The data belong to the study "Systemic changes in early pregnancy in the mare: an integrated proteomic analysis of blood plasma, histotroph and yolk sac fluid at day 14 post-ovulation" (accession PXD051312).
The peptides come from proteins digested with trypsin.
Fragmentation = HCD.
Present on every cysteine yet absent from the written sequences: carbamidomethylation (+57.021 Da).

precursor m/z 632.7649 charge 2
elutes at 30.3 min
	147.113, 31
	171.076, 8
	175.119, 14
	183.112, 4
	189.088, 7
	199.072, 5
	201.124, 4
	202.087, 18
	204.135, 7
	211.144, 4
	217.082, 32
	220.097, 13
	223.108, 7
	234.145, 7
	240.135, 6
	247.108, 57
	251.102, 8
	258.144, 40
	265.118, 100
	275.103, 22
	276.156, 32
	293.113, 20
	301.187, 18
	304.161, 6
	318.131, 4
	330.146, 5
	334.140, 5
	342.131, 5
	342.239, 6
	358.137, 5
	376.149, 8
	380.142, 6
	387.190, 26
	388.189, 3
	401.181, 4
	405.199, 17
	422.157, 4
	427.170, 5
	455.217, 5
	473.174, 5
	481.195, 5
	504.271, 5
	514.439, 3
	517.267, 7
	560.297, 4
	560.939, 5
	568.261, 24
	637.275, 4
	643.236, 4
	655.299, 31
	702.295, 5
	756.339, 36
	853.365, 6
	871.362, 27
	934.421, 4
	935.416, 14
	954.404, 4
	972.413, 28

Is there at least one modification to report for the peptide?
No modifications to list.

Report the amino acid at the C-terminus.
Lysine, written K.

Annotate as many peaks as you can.
ion	m/z
y1 +K	147.113
y2 +E	276.156
y3 +E	405.199
y4 +Y	568.261
y5 +S	655.299
y6 +T	756.339
y7 +D	871.362
y8 +T	972.413
b2 +EY	293.113
y2-H2O	258.144
y3-H2O	387.190
y5-H2O	637.275
y7-H2O	853.365
y8-H2O	954.404
b2-H2O	275.103
b3-H2O	376.149
a2	265.118
TS-H2O internal	171.076
TS internal	189.088
TD-H2O internal	199.072
TD internal	217.082
SY-CO internal	223.108
SY internal	251.102
TDT internal	318.131
YTD internal	380.142
YEE internal	422.157
YTDT internal	481.195

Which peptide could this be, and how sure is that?
EYTDTSYEEK - 0.99

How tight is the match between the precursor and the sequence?
+0.8 ppm, based on a calculated m/z of 632.7644.

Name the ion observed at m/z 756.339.
Ion: y6. m/z: 756.339. Corresponds to the last 6 residues (TSYEEK), charge 1+.